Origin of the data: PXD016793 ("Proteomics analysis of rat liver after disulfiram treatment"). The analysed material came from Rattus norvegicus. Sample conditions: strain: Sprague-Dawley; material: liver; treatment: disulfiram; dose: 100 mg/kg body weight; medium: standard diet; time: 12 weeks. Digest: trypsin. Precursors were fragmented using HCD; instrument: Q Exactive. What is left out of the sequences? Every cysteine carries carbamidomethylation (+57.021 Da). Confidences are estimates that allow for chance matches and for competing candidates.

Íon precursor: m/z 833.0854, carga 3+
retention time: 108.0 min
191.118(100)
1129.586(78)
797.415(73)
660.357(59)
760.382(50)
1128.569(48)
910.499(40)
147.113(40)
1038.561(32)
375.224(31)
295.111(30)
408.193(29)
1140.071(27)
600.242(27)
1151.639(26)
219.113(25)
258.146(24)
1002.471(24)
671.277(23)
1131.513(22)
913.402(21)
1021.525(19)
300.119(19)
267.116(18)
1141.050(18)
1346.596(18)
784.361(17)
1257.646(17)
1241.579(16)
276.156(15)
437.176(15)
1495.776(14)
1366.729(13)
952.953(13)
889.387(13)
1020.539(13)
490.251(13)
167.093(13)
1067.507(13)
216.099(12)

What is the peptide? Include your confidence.
1. AFPSDHYAIESQIQLHGLDVEK (0.99)

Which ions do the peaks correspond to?
147.11 is y1, 276.16 is y2, 375.22 is y3, 490.25 is y4, 660.36 is y6, 797.42 is y7, 910.50 is y8, 1038.56 is y9, 1151.64 is y10, 1366.73 is y12, 1495.78 is y13, 1140.07 is y20++, 760.38 is y20+++, 219.11 is b2, 889.39 is b8, 1002.47 is b9, 1131.51 is b10, 1346.60 is b12, 258.15 is y2-H2O, 1020.54 is y9-H2O, 1021.53 is y9-NH3, 191.12 is a2, 216.10 is internal-SQ, 300.12 is internal-PSD, 437.18 is internal-PSDH, 600.24 is internal-PSDHY, 671.28 is internal-PSDHYA